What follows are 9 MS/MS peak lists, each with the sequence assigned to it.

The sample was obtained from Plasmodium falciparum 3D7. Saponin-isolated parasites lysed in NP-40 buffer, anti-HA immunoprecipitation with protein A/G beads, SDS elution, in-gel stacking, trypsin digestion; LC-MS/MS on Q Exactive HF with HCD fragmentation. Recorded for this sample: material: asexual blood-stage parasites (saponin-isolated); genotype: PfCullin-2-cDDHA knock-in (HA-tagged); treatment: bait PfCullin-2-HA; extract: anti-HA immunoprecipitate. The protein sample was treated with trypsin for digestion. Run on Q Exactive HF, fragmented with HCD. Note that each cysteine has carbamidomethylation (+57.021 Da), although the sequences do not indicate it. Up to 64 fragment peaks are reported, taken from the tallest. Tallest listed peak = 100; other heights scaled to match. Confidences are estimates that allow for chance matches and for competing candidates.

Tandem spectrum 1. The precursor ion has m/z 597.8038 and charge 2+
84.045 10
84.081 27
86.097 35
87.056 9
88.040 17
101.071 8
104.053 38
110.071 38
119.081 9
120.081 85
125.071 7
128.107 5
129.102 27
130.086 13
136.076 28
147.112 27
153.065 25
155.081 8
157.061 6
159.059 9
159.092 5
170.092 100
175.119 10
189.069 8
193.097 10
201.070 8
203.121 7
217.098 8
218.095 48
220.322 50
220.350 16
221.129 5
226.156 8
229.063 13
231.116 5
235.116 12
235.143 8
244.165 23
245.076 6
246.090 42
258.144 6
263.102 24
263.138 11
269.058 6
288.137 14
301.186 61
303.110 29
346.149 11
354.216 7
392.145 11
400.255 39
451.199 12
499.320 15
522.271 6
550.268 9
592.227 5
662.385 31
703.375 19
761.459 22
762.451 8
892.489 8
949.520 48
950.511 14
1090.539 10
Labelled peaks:
  147.112 y1
  244.165 y2
  301.186 y3
  400.255 y4
  499.320 y5
  662.385 y6
  761.459 y7
  892.489 y8
  949.520 y9
  246.090 b2
  303.110 b3
  129.102 y1-H2O
  130.086 y1-NH3
  226.156 y2-H2O
  229.063 b2-NH3
  87.056 a1
  218.095 a2
  288.137 int GMV
  451.199 int GMVY
  84.081 Imm-K-NH3
  104.053 Imm-M
  136.076 Imm-Y
Proposed peptide: NMGMVYVVGPK [99%]
Theoretical neutral mass: 1193.5937 Da
Cleavages seen: 9 of 10
Source protein: DNA/RNA-binding protein ALBA4 (ALBA4, A0A5K1K8Y8)
Residues: 250-260
Species: Plasmodium falciparum

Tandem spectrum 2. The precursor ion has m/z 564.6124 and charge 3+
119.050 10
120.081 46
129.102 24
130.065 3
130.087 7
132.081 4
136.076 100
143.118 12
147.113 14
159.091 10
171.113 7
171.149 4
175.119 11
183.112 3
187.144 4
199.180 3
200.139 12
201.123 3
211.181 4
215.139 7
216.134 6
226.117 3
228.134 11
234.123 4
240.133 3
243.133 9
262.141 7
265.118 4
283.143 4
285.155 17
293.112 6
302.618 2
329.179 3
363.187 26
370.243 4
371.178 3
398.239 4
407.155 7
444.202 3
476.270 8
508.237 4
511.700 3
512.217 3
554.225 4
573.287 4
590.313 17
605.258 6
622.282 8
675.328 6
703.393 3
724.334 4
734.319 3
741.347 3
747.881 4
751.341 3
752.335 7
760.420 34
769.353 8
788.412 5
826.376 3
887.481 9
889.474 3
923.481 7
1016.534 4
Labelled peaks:
  147.113 y1
  262.141 y2
  363.187 y3
  476.270 y4
  590.313 y5
  703.393 y6
  760.420 y7
  923.481 y8
  216.134 b2
  508.237 b4
  622.282 b5
  769.353 b6
  129.102 y1-H2O
  130.087 y1-NH3
  573.287 y5-NH3
  605.258 b5-NH3
  751.341 b6-H2O
  143.118 int GI-CO
  171.113 int GI
  187.144 int IT-CO
  200.139 int IN-CO
  215.139 int IT
  228.134 int IN
  265.118 int YE-CO
  285.155 int GIN
  293.112 int YE
  329.179 int NIT
  398.239 int GINI
  407.155 int YEN
  554.225 int YENF
  120.081 Imm-F
  136.076 Imm-Y
Proposed peptide: SKYENFYGINITDK [99%]
Theoretical neutral mass: 1690.8203 Da
Cleavages seen: 11 of 13
Source protein: Heat shock protein 101 (PF3D7_1116800, Q8IIJ8)
Residues: 384-397
Species: Plasmodium falciparum

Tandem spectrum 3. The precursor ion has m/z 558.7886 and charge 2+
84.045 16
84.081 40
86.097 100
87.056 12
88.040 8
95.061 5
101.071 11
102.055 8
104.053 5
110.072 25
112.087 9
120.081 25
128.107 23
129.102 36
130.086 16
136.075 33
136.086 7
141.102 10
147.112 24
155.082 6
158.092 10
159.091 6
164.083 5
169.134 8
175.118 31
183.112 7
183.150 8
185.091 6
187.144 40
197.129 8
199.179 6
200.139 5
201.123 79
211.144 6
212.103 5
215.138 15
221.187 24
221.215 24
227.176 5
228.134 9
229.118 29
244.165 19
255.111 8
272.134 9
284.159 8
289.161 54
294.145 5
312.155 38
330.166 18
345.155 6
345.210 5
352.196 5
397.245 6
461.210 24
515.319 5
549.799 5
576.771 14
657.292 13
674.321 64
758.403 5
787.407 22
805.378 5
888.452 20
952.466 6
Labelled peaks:
  175.118 y1
  289.161 y2
  461.210 y4
  674.321 y6
  787.407 y7
  888.452 y8
  229.118 b2
  330.166 b3
  158.092 y1-NH3
  272.134 y2-NH3
  657.292 y6-NH3
  312.155 b3-H2O
  88.040 a1
  201.123 a2
  187.144 int LT-CO
  197.129 int LT-H2O
  200.139 int IN-CO
  215.138 int LT
  228.134 int IN
  86.097 Imm-L/I
  87.056 Imm-N
  112.087 Imm-R-NH3
Proposed peptide: DLTINVGDNR [99%]
Theoretical neutral mass: 1115.5571 Da
Cleavages seen: 6 of 9
Source protein: ethanolamine kinase (PF3D7_1124600, Q8IIB7)
Residues: 55-64
Species: Plasmodium falciparum

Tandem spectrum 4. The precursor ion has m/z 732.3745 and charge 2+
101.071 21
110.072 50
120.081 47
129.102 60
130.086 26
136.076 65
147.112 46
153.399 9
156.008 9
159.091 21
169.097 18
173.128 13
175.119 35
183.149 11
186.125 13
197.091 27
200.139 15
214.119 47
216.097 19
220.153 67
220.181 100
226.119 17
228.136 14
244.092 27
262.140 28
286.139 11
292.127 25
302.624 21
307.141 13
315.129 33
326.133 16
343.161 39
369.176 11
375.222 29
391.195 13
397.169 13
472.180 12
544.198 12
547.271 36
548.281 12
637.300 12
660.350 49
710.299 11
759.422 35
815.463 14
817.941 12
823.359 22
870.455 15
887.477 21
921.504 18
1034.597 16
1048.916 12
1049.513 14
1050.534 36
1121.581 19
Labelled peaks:
  147.112 y1
  262.140 y2
  375.222 y3
  547.271 y5
  660.350 y6
  759.422 y7
  887.477 y8
  1050.534 y9
  1121.581 y10
  214.119 b2
  343.161 b3
  129.102 y1-H2O
  130.086 y1-NH3
  870.455 y8-NH3
  197.091 b2-NH3
  326.133 b3-NH3
  397.169 b4-NH3
  186.125 a2
  286.139 int LGD
  315.129 int NEA
  391.195 int YQV
  101.071 Imm-Q
  136.076 Imm-Y
Proposed peptide: VNEAYQVLGDIDK [99%]
Theoretical neutral mass: 1462.7304 Da
Cleavages seen: 10 of 12
Source protein: Ring-infected erythrocyte surface antigen (PF3D7_0102200, Q8I0U6)
Residues: 567-579
Species: Plasmodium falciparum

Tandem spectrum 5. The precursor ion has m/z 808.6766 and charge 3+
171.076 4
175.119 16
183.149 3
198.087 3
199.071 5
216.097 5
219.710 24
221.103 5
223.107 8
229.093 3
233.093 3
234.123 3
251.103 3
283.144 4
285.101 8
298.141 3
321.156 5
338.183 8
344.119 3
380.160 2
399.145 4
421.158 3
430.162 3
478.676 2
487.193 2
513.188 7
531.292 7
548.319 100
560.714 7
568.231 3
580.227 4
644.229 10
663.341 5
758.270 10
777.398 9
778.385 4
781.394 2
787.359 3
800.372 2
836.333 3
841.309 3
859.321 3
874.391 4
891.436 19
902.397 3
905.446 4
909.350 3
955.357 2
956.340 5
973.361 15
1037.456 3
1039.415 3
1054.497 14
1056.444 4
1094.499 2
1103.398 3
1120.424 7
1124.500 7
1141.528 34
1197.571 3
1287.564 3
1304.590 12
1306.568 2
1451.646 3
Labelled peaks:
  175.119 y1
  338.183 y2
  548.319 y4
  663.341 y5
  777.398 y6
  891.436 y7
  1054.497 y8
  1141.528 y9
  1304.590 y10
  1451.646 y11
  285.101 b2
  399.145 b3
  513.188 b4
  644.229 b5
  758.270 b6
  859.321 b7
  430.162 b7^2
  973.361 b8
  1120.424 b9
  560.714 b9^2
  321.156 y2-NH3
  531.292 y4-NH3
  1124.500 y9-NH3
  1287.564 y10-NH3
  221.103 b2-CH4SO
  580.227 b5-CH4SO
  841.309 b7-H2O
  421.158 b7-H2O^2
  955.357 b8-H2O
  956.340 b8-NH3
  478.676 b8-NH3^2
  1103.398 b9-NH3
  198.087 int NT-H2O
  216.097 int NT
  223.107 int YS-CO
  229.093 int NN
  233.093 int YS-H2O
  251.103 int YS
  344.119 int NND
Proposed peptide: M(ox)HNNMNTNFYSYNNDPIYR [95%]
Theoretical neutral mass: 2423.0059 Da
Cleavages seen: 16 of 18
Source protein: Ubiquitin-like protein, putative (PF3D7_0922100, Q8I2T2)
Residues: 953-971
Species: Plasmodium falciparum

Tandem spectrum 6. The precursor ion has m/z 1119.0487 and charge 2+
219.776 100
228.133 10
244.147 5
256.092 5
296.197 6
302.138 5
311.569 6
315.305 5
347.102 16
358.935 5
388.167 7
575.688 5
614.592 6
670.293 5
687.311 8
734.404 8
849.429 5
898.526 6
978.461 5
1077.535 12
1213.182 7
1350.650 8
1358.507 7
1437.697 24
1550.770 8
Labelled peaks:
  734.404 y7
  849.429 y8
  978.461 y9
  1077.535 y10
  1350.650 y12
  1437.697 y13
  1550.770 y14
  347.102 b3
  687.311 b6
  670.293 b6-NH3
  388.167 int CIN
Proposed peptide: GECINLISCIVEDNSSSLVK [90%]
Theoretical neutral mass: 2236.0715 Da
Cleavages seen: 8 of 19
Source protein: Karyopherin beta (PF3D7_0524000, Q8I3M5)
Residues: 204-223
Species: Plasmodium falciparum

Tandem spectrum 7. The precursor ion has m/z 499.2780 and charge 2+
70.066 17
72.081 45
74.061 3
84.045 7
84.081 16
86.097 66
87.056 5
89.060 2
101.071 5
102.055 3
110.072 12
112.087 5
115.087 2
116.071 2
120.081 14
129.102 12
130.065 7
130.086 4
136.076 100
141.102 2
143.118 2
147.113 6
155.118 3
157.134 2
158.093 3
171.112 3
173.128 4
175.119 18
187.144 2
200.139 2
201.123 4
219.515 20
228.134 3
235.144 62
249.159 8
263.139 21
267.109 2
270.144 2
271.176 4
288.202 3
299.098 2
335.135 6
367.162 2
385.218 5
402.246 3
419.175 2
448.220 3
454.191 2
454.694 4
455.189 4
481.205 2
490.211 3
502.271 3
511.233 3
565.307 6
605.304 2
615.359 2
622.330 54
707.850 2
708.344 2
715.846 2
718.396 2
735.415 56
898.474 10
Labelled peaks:
  175.119 y1
  288.202 y2
  402.246 y3
  565.307 y4
  622.330 y5
  735.415 y6
  898.474 y7
  263.139 b2
  158.093 y1-NH3
  271.176 y2-NH3
  385.218 y3-NH3
  605.304 y5-NH3
  235.144 a2
  143.118 int IG-CO
  171.112 int IG
  200.139 int NL-CO
  228.134 int NL
  335.135 int GYN
  448.220 int IGYN
  72.081 Imm-V
  86.097 Imm-L/I
  87.056 Imm-N
  112.087 Imm-R-NH3
  136.076 Imm-Y
Proposed peptide: VYIGYNLR [99%]
Theoretical neutral mass: 996.5393 Da
Cleavages seen: 7 of 7
Source protein: WD repeat-containing protein, putative (PF3D7_1410300, Q8ILZ2)
Residues: 622-629
Species: Plasmodium falciparum

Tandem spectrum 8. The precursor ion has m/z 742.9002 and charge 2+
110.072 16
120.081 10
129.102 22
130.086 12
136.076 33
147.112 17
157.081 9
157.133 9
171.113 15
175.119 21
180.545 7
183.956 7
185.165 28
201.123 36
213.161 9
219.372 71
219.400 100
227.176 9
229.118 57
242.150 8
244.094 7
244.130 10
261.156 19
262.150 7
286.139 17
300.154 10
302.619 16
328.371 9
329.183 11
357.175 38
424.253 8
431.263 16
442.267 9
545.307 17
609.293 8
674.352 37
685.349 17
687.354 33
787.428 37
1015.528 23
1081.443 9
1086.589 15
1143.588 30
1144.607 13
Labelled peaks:
  147.112 y1
  261.156 y2
  431.263 y4
  545.307 y5
  674.352 y6
  787.428 y7
  1015.528 y9
  1086.589 y10
  1143.588 y11
  229.118 b2
  129.102 y1-H2O
  130.086 y1-NH3
  244.130 y2-NH3
  201.123 a2
  242.150 int LGA
  244.094 int GAD
  286.139 int DLG
  300.154 int ADI
  357.175 int IEN
Proposed peptide: IDLGADIIENGLNK [99%]
Theoretical neutral mass: 1483.7882 Da
Cleavages seen: 10 of 13
Source protein: Lysine-rich membrane-associated PHISTb protein (PF3D7_0532400, Q8I3F0)
Residues: 234-247
Species: Plasmodium falciparum

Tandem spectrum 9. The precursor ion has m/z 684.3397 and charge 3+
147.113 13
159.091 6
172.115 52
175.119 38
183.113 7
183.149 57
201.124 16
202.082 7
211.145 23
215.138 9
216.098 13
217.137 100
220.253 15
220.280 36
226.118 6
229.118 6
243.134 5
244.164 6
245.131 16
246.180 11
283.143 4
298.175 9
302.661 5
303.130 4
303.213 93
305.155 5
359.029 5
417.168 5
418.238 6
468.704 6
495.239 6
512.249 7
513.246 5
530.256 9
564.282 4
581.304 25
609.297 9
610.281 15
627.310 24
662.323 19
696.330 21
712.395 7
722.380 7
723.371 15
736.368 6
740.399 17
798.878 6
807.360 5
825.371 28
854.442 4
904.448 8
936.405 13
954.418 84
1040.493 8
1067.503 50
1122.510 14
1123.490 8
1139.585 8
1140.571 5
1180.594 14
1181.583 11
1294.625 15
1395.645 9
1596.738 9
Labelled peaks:
  175.119 y1
  303.213 y2
  418.238 y3
  581.304 y4
  696.330 y5
  825.371 y6
  954.418 y7
  1067.503 y8
  1180.594 y9
  1294.625 y10
  1596.738 y13
  798.878 y13^2
  245.131 b2
  564.282 y4-NH3
  807.360 y6-H2O
  936.405 y7-H2O
  468.704 y7-H2O^2
  217.137 a2
  183.113 int LS-H2O
  183.149 int LP-CO
  201.124 int LS
  202.082 int SN
  211.145 int LP
  215.138 int IE-CO
  216.098 int NT
  243.134 int IE
  298.175 int PLS
  303.130 int SNT
  627.310 int PLSNTN
Proposed peptide: MLPLSNTNLIEEDYDKR [99%]
Theoretical neutral mass: 2050.0041 Da
Cleavages seen: 12 of 16
Source protein: CPSF (Cleavage and polyadenylation specific factor), subunit A, putative (PF3D7_0317700, O77380)
Residues: 2732-2748
Species: Plasmodium falciparum